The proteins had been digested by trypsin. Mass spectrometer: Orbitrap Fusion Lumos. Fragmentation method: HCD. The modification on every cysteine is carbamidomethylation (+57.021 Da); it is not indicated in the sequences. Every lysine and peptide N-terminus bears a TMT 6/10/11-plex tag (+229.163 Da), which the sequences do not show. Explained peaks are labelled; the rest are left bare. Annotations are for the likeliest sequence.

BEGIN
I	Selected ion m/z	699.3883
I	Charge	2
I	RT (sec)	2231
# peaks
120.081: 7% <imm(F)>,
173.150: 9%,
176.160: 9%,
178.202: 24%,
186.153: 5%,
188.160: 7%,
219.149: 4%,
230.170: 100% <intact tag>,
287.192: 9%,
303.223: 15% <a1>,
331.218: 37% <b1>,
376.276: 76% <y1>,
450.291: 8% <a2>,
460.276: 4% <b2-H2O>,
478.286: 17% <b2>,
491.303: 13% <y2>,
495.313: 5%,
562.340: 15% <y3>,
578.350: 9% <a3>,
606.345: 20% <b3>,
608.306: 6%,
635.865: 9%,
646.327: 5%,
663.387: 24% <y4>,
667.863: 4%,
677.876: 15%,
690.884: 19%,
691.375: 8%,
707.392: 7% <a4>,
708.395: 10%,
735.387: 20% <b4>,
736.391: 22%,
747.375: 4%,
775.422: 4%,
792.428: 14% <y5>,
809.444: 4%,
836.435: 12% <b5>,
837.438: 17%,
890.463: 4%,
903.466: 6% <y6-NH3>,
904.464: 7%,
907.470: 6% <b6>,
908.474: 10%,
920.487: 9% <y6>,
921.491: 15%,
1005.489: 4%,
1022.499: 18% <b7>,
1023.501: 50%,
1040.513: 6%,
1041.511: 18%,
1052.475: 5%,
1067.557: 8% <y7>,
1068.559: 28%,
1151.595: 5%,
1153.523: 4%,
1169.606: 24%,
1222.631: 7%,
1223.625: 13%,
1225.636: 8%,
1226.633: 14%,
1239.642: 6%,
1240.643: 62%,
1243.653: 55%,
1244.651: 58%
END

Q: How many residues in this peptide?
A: It contains 8 residues.

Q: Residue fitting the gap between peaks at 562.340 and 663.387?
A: The step is 101.047; threonine (T) has residue mass 101.048 and matches it.

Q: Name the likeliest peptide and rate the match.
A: TFQETADK - 99%

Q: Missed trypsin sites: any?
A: None.